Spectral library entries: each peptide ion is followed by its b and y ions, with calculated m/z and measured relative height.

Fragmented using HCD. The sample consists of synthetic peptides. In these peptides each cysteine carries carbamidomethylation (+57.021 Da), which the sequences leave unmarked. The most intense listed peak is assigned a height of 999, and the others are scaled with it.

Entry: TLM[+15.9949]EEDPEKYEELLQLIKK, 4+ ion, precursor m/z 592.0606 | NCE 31
[147.113, 679] "y1"
[215.139, 839] "b2"
[275.208, 549] "y2"
[362.174, 180] "b3"
[371.763, 150] "y6²⁺"
[388.292, 270] "y3"
[492.826, 110] "y8²⁺"
[501.376, 490] "y4"
[544.319, 999] "y13³⁺"
[629.434, 589] "y5"
[638.879, 130] "y10²⁺"
[668.689, 100] "y16³⁺"
[702.927, 130] "y11²⁺"
[717.701, 849] "y17³⁺"
[735.287, 100] "b6"
[740.377, 230] "b18³⁺"
[742.519, 390] "y6"
[755.816, 160] "b12²⁺"
[815.974, 889] "y13²⁺"
[855.603, 230] "y7"
[873.488, 210] "y14²⁺"
[938.009, 260] "y15²⁺"
[1002.530, 190] "y16²⁺"
[1276.751, 100] "y10"

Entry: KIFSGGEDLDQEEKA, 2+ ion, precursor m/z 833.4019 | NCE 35
[218.150, 999] "y2"
[242.186, 388] "b2"
[347.193, 333] "y3"
[389.255, 333] "b3"
[476.235, 166] "y4"
[476.287, 55] "b4"
[531.759, 55] "b10²⁺"
[604.294, 333] "y5"
[719.321, 222] "y6"
[832.405, 166] "y7"
[834.399, 277] "b8"
[947.483, 222] "b9"
[1062.510, 277] "b10"
[1133.496, 55] "y10"
[1190.517, 277] "y11"
[1277.549, 222] "y12"
[1319.611, 55] "b12"
[1424.618, 111] "y13"

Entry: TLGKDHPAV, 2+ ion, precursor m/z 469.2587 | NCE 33
[118.086, 20] "y1"
[189.123, 50] "y2"
[215.139, 190] "b2"
[286.176, 420] "y3"
[326.674, 30] "b6²⁺"
[362.193, 90] "y7²⁺"
[375.201, 50] "b7²⁺"
[410.719, 100] "b8²⁺"
[418.735, 130] "y8²⁺"
[423.235, 90] "y4"
[515.282, 60] "b5"
[538.262, 70] "y5"
[652.341, 390] "b6"
[666.357, 60] "y6"
[723.378, 999] "y7"
[836.462, 40] "y8"

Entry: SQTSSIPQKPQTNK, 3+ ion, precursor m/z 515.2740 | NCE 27
[216.098, 360] "b2"
[261.156, 10] "y2"
[294.161, 20] "y5²⁺"
[317.146, 40] "b3"
[362.203, 20] "y3"
[470.764, 529] "y8²⁺"
[527.306, 60] "y9²⁺"
[570.822, 60] "y10²⁺"
[587.315, 140] "y5"
[614.338, 330] "y11²⁺"
[664.862, 999] "y12²⁺"
[715.410, 20] "y6"
[843.468, 20] "y7"
[940.521, 340] "y8"

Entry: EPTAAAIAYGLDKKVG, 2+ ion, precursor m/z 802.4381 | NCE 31
[175.108, 52] "y2"
[227.103, 86] "b2"
[303.203, 310] "y3"
[328.150, 86] "b3"
[399.187, 155] "b4"
[431.298, 517] "y4"
[470.225, 276] "b5"
[532.311, 34] "y10²⁺"
[541.262, 500] "b6"
[546.325, 172] "y5"
[567.830, 69] "y11²⁺"
[603.348, 86] "y12²⁺"
[638.867, 103] "y13²⁺"
[654.346, 224] "b7"
[659.409, 69] "y6"
[689.390, 121] "y14²⁺"
[715.388, 121] "b14²⁺"
[716.430, 396] "y7"
[725.383, 155] "b8"
[737.917, 258] "y15²⁺"
[764.922, 207] "b15²⁺"
[879.493, 568] "y8"
[888.446, 34] "b9"
[950.531, 999] "y9"
[1063.615, 637] "y10"
[1134.652, 655] "y11"
[1173.579, 17] "b12"
[1205.689, 431] "y12"
[1276.726, 155] "y13"
[1377.774, 138] "y14"

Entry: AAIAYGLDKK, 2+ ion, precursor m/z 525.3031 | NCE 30
[143.081, 130] "b2"
[147.113, 200] "y1"
[256.166, 430] "b3"
[275.208, 310] "y2"
[327.203, 210] "b4"
[362.205, 30] "y6²⁺"
[390.235, 60] "y3"
[397.724, 130] "y7²⁺"
[454.266, 450] "y8²⁺"
[489.785, 150] "y9²⁺"
[503.319, 30] "y4"
[547.287, 30] "b6"
[560.340, 350] "y5"
[723.404, 639] "y6"
[775.398, 30] "b8"
[794.441, 999] "y7"
[907.525, 240] "y8"
[978.562, 30] "y9"

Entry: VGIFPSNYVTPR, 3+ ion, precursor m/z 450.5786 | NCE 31
[157.097, 507] "b2"
[175.119, 680] "y1"
[270.181, 927] "b3"
[272.172, 376] "y2"
[318.179, 159] "y5²⁺"
[373.219, 463] "y3"
[417.250, 290] "b4"
[467.243, 275] "y8²⁺"
[472.288, 999] "y4"
[540.777, 87] "y9²⁺"
[601.334, 72] "b6"
[635.351, 521] "y5"
[715.377, 174] "b7"
[749.394, 405] "y6"
[836.426, 434] "y7"
[933.479, 348] "y8"

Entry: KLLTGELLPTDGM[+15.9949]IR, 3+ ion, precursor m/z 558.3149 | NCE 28
[355.270, 20] "b3"
[378.237, 30] "b7²⁺"
[403.197, 999] "y7²⁺"
[434.779, 20] "b8²⁺"
[456.318, 10] "b4"
[459.739, 40] "y8²⁺"
[492.260, 50] "y4"
[607.287, 110] "y5"
[642.382, 170] "b6"
[708.334, 130] "y6"
[755.466, 649] "b7"
[805.387, 609] "y7"
[868.550, 410] "b8"

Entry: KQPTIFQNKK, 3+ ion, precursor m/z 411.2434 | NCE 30
[147.113, 406] "y1"
[228.134, 68] "b4²⁺"
[257.161, 186] "b2"
[275.208, 220] "y2"
[332.692, 373] "y5²⁺"
[354.214, 51] "b3"
[389.251, 373] "y3"
[422.240, 34] "b7²⁺"
[439.758, 68] "y7²⁺"
[455.261, 525] "b4"
[488.285, 593] "y8²⁺"
[517.309, 423] "y4"
[543.309, 203] "b9²⁺"
[552.314, 102] "y9²⁺"
[568.345, 373] "b5"
[664.378, 999] "y5"
[777.462, 254] "y6"
[878.509, 203] "y7"

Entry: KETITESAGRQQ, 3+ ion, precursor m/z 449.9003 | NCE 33
[147.076, 80] "y1"
[258.145, 140] "b2"
[275.135, 20] "y2"
[280.151, 90] "y5²⁺"
[287.166, 30] "b5²⁺"
[323.667, 40] "y6²⁺"
[359.193, 130] "b3"
[395.203, 20] "b7²⁺"
[431.236, 60] "y3"
[472.277, 230] "b4"
[488.258, 999] "y4"
[559.295, 440] "y5"
[573.324, 130] "b5"
[601.312, 30] "b11²⁺"
[646.327, 509] "y6"
[702.367, 120] "b6"
[775.369, 80] "y7"
[789.399, 50] "b7"

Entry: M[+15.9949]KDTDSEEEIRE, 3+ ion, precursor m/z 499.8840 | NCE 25
[148.060, 90] "y1"
[273.648, 20] "y4²⁺"
[276.138, 40] "b2"
[304.123, 100] "b5²⁺"
[304.162, 410] "y2"
[338.169, 70] "y5²⁺"
[347.639, 190] "b6²⁺"
[391.165, 40] "b3"
[402.690, 30] "y6²⁺"
[412.161, 230] "b7²⁺"
[417.246, 579] "y3"
[446.206, 60] "y7²⁺"
[476.682, 170] "b8²⁺"
[492.212, 50] "b4"
[541.203, 70] "b9²⁺"
[546.288, 819] "y4"
[607.239, 350] "b5"
[675.331, 999] "y5"
[675.796, 70] "b11²⁺"
[694.271, 250] "b6"
[804.373, 120] "y6"
[823.314, 230] "b7"
[891.405, 40] "y7"
[952.356, 50] "b8"
[1081.399, 30] "b9"

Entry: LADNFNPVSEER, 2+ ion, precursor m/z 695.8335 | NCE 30
[175.119, 50] "y1"
[185.128, 130] "b2"
[300.155, 80] "b3"
[304.162, 90] "y2"
[358.682, 40] "y6²⁺"
[414.198, 70] "b4"
[433.204, 50] "y3"
[520.236, 190] "y4"
[561.267, 100] "b5"
[619.305, 50] "y5"
[675.310, 40] "b6"
[716.357, 999] "y6"
[830.400, 500] "y7"
[977.469, 170] "y8"
[1091.512, 90] "y9"
[1206.539, 170] "y10"
[1277.576, 50] "y11"

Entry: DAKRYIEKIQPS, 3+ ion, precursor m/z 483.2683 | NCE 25
[187.071, 40] "b2"
[203.103, 729] "y2"
[236.137, 10] "b4²⁺"
[374.211, 30] "b6²⁺"
[438.732, 30] "b7²⁺"
[471.267, 30] "b4"
[502.780, 70] "b8²⁺"
[559.322, 110] "b9²⁺"
[567.319, 60] "y9²⁺"
[572.340, 20] "y5"
[623.351, 999] "b10²⁺"
[631.367, 250] "y10²⁺"
[666.885, 30] "y11²⁺"
[671.878, 20] "b11²⁺"
[701.383, 70] "y6"
[747.415, 20] "b6"
[876.457, 30] "b7"
[1004.552, 20] "b8"

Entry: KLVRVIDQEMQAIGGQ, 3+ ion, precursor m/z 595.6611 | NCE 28
[147.076, 869] "y1"
[204.098, 300] "y2"
[261.119, 450] "y3"
[374.203, 100] "y4"
[445.241, 50] "y5"
[541.322, 100] "b9²⁺"
[606.842, 120] "b10²⁺"
[670.871, 420] "b11²⁺"
[706.390, 999] "b12²⁺"
[709.508, 40] "b6"
[762.932, 310] "b13²⁺"
[791.443, 110] "b14²⁺"
[819.953, 200] "b15²⁺"
[824.535, 20] "b7"
[828.941, 40] "y15²⁺"
[1212.677, 40] "b10"